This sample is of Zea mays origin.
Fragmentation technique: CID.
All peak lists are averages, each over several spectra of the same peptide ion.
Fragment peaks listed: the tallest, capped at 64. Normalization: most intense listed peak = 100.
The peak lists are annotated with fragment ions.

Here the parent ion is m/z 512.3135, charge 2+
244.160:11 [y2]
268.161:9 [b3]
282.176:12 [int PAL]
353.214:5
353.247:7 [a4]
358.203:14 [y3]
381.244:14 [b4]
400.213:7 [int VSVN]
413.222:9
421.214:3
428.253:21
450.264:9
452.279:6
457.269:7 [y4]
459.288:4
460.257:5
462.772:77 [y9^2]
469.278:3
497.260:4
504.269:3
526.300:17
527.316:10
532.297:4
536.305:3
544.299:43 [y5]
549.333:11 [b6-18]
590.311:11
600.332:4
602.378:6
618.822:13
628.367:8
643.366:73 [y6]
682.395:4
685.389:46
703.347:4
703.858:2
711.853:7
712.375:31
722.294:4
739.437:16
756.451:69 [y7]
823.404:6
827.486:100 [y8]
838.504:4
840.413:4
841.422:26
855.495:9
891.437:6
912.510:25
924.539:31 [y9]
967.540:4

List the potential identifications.
VPALVSVNPK
Confidence: very strong, 99%

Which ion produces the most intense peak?
The ion at m/z 827.486 is y8, corresponding to the last 8 residues (ALVSVNPK), charge 1+.

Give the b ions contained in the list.
b3 and b4.